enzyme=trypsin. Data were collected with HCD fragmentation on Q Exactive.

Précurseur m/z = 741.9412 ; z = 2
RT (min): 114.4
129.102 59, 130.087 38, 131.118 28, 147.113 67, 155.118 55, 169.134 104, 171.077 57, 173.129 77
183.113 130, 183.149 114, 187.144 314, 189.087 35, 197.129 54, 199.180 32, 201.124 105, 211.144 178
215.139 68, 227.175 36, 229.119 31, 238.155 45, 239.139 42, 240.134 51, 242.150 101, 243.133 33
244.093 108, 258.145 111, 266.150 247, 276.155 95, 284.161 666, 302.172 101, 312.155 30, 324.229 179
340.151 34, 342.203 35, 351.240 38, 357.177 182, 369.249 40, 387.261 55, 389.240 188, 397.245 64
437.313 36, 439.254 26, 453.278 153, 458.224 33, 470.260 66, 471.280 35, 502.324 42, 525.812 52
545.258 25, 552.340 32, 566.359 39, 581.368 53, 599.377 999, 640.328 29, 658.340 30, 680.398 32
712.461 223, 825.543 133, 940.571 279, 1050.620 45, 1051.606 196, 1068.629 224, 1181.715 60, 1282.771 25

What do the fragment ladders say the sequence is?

The 2+ precursor at m/z 741.9412 corresponds to a neutral mass of 1481.868 Da.

We read the y series from the C-terminus, starting from water plus a proton (19.018):
y1 147.113: +128.095 = K
y2 276.155: +129.042 = E
y3 389.240: +113.085 = L/I
y4 502.324: +113.084 = L/I
y5 599.377: +97.053 = P
y6 712.461: +113.084 = L/I
y7 825.543: +113.082 = L/I
y8 940.571: +115.028 = D
y9 1068.629: +128.058 = Q
y10 1181.715: +113.086 = L/I
y11 1282.771: +101.056 = T
From the last y ion to the intact peptide (MH+): 200.10 = a gap consistent with L/I + S, or T + V

The b ions, taken from the N-terminus, build up from a proton (1.007):
b2 201.124: +200.117 = a gap consistent with L/I + S, or T + V
b3 302.172: +101.048 = T
b? 658.340: +356.168 = an unassigned stretch

Sequence with mass gaps: [200.117 Da]TLQDLLPLLEK. Each L may be isoleucine.

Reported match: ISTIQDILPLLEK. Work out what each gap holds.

200.117 Da is IS, whose residues add up to 200.116.
The whole peptide comes to 1481.870 Da, against 1481.868 measured.

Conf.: 99%
Matched peaks: y1-H2O at 129.102, y1-NH3 at 130.087, y1 at 147.113, ST-H2O internal at 171.077, a2 at 173.129, b2-H2O at 183.113, LP-CO internal at 183.149, TI-CO internal at 187.144, ST internal at 189.087, TI-H2O internal at 197.129, IL-CO internal at 199.180, b2 at 201.124, LP internal at 211.144, TI internal at 215.139, IL internal at 227.175, DI internal at 229.119, IQ internal at 242.150, LE internal at 243.133, QD internal at 244.093, y2-H2O at 258.145, y2 at 276.155, b3-H2O at 284.161, b3 at 302.172, ILP internal at 324.229, DIL internal at 342.203, IQD internal at 357.177, y3 at 389.240, b4-H2O at 397.245, ILPL internal at 437.313, DILP internal at 439.254, TIQD internal at 458.224, IQDI internal at 470.260, y4 at 502.324, y9-H2O(2+) at 525.812, y5-H2O at 581.368, y5 at 599.377, b6-H2O at 640.328, b6 at 658.340, y6 at 712.461, y7 at 825.543, y8 at 940.571, y9-H2O at 1050.620, y9-NH3 at 1051.606, y9 at 1068.629, y10 at 1181.715, y11 at 1282.771